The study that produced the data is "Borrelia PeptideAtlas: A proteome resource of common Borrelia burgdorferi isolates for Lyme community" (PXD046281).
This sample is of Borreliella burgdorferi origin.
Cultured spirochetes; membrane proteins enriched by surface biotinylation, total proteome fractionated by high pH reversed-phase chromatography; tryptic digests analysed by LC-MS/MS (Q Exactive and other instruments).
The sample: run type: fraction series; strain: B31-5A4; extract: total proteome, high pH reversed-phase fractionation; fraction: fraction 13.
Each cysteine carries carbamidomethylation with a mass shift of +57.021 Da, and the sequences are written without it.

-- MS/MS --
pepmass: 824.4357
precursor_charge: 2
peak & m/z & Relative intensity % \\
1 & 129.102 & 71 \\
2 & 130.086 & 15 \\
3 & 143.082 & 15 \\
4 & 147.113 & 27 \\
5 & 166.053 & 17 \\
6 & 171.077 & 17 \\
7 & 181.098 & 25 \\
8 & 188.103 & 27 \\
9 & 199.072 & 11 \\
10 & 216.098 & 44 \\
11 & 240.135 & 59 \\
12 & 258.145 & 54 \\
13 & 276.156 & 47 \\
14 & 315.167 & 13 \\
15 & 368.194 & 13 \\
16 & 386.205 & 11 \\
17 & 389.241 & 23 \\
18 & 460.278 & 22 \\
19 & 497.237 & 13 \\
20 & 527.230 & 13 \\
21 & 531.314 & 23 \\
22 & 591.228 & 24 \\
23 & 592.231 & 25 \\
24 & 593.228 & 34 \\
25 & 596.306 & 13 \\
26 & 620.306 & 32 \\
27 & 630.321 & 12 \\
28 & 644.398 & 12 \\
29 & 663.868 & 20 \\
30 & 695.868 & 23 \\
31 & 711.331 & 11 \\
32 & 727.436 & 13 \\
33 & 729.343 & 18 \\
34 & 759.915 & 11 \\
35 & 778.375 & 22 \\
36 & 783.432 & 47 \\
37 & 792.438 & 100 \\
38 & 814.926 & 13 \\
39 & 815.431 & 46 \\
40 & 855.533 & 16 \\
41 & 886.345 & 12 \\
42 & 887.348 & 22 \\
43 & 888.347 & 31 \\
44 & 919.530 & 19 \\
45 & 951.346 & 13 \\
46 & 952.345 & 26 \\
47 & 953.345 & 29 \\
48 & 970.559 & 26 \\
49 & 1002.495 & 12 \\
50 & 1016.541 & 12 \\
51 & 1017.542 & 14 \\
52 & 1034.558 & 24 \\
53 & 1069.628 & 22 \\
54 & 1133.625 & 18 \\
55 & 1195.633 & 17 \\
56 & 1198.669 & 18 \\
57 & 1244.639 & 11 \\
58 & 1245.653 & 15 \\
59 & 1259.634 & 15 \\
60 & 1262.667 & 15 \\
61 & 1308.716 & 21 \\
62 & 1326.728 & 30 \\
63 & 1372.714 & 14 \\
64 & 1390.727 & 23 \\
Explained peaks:
parent-CH4SO^2: 792.438
y(1)-H2O: 129.102
b(2)-H2O: 240.135
b(2): 258.145
y(2): 276.156
parent-H2O^2: 815.431
y(13)-CH4SO: 1326.728
y(1): 147.113
y(9)-CH4SO: 970.559
y(9): 1034.558
y(5): 531.314
y(13): 1390.727
y(3): 389.241
y(13)^2: 695.868
y(10)-CH4SO: 1069.628
y(4): 460.278
b(13)-CH4SO: 1308.716
y(13)-CH4SO^2: 663.868
y(8): 919.530
y(10): 1133.625
b(7): 729.343
y(11)-CH4SO: 1198.669
b(12)-CH4SO: 1195.633
y(8)-CH4SO: 855.533
y(11)-NH3: 1245.653
internal-AA: 143.082
y(1)-NH3: 130.086
b(12): 1259.634
y(11): 1262.667
b(13): 1372.714
y(9)-H2O 13C: 1017.542
b(6)-H2O: 596.306
b(4)-H2O: 368.194
b(3): 315.167
b(5)-H2O: 497.237
y(7)-CH4SO: 727.436
y(6): 644.398
y(9)-H2O: 1016.541
b(12)^2: 630.321
b(4): 386.205
b(7)-H2O: 711.331
y(14)^2: 759.915
Plausible peptides:
1. EKGAEVDKM(+15.99)IAAIEK [very strong]
Modified residues: oxidation on M9; Formula: C70H122N18O25S; Theoretical neutral mass: 1646.8549 Da; Observed mass: 1646.857 Da; Residues the ladder does not order: K8-M9